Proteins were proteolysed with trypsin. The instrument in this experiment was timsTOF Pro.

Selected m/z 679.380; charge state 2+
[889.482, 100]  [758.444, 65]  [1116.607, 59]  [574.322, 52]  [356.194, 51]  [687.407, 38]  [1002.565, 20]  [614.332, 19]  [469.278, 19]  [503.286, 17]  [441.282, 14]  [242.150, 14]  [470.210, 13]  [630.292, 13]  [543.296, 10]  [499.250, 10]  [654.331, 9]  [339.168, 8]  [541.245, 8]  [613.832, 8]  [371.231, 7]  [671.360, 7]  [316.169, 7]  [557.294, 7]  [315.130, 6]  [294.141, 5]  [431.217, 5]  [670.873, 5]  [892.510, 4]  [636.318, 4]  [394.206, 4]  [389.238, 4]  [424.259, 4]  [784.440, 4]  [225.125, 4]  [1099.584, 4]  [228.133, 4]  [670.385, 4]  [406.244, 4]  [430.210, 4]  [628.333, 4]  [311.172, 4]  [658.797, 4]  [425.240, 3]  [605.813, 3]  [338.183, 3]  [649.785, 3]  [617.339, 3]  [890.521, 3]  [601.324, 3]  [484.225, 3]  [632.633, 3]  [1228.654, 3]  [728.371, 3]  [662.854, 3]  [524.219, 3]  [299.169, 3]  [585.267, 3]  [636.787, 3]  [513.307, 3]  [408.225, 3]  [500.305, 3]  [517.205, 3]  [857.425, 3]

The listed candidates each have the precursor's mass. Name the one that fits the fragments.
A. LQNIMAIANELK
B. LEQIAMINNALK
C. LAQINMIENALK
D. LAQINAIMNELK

Pick A, LQNIMAIANELK. Matched ions (b and y): 13 for A, 0 for B, 4 for C and 2 for D.

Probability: 99%
Peak identities: 225.125 b2-NH3, 228.133 internal NI, 242.150 b2, 315.130 internal ANE, 316.169 internal IMA, 338.183 b3-H2O, 339.168 b3-NH3, 356.194 b3, 371.231 y3-H2O, 389.238 y3, 430.210 internal NIMA, 441.282 a4, 469.278 b4, 503.286 y4, 557.294 y5-NH3, 574.322 y5, 613.832 y11-H2O²⁺, 614.332 y11-NH3²⁺, 654.331 b6-NH3, 670.385 parent-H2O²⁺, 670.873 parent-NH3²⁺, 671.360 b6, 687.407 y6, 758.444 y7, 784.440 b7, 889.482 y8, 1002.565 y9, 1099.584 y10-NH3, 1116.607 y10